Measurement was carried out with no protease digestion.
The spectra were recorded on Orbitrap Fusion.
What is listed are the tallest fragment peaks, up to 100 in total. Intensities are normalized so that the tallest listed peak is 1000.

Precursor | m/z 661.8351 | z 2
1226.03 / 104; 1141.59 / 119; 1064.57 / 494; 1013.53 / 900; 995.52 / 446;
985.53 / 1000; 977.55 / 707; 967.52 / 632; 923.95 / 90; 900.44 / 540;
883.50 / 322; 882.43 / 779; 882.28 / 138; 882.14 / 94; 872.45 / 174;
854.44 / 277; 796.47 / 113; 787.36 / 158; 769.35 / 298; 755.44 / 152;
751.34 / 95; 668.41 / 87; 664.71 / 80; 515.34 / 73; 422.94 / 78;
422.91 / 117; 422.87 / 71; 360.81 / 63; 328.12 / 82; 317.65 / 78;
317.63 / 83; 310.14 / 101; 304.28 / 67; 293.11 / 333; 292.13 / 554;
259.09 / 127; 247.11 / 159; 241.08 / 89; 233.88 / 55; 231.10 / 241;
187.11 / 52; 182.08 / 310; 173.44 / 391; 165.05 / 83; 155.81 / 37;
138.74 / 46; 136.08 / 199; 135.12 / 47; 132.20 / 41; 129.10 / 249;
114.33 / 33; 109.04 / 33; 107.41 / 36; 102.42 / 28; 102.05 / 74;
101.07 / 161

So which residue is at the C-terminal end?
It is tyrosine (Y).

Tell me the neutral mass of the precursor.
The calculation (m/z − 1.00728) × 2 returns 1321.656 Da.

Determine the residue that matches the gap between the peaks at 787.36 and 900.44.
Difference 113.08, in line with leucine or isoleucine (L/I) (residue mass 113.08).

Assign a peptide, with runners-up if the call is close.
EESPSRTIIQY
Match confidence: confident

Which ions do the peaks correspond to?
imm Q = 101.07, a1 = 102.05, imm Y = 136.08, y1 = 182.08, a2 = 231.10, b2-H2O = 241.08, b2 = 259.09, y2-H2O = 292.13, y2-NH3 = 293.11, y2 = 310.14, b3-H2O = 328.12, internal-PSRTII = 668.41, b7-H2O = 769.35, b7 = 787.36, a8 = 872.45, b8-H2O = 882.43, b8 = 900.44, y8 = 977.55, a9 = 985.53, b9-H2O = 995.52, b9 = 1013.53, y9 = 1064.57, b10 = 1141.59